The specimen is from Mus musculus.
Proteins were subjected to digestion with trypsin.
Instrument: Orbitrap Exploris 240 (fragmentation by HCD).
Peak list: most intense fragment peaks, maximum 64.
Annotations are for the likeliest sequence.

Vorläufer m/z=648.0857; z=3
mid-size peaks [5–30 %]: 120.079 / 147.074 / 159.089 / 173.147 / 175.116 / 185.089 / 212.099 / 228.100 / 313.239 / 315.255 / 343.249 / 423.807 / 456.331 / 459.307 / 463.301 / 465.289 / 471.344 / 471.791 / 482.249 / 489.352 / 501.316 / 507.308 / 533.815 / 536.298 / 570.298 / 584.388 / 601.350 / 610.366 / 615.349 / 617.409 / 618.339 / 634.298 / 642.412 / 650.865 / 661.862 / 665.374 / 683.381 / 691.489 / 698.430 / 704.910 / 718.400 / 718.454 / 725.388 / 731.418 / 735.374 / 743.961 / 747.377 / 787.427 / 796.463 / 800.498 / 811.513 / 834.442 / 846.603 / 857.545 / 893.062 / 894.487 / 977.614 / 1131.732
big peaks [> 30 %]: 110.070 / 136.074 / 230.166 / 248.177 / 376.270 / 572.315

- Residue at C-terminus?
  Lysine, written K.

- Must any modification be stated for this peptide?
  Yes, specifically a TMT 6/10/11-plex tag on the N-terminus, a TMT 6/10/11-plex tag on K9 and a TMT 6/10/11-plex tag on K11.

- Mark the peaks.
  y1 +K(tmt): 376.270
y2 +I: 489.352
y3 +K(tmt): 846.603
y3++: 423.807
y6 +GID: 1131.732
y9++ +QNI: 743.961
y10++ +L: 800.498
b1 +(tmt)-L: 343.249
b2 +L: 456.331
b3 +Q: 584.388
b4 +N: 698.430
b5 +I: 811.513
y2-H2O: 471.344
a1: 315.255
p-NH3+++: 642.412
intact tag: 230.166

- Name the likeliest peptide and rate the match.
  1) (tmt)-LLQNIGIDK(tmt)IK(tmt) (confidence 0.99)

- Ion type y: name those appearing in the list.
  y1, y2, y3, y6, y9 and y10.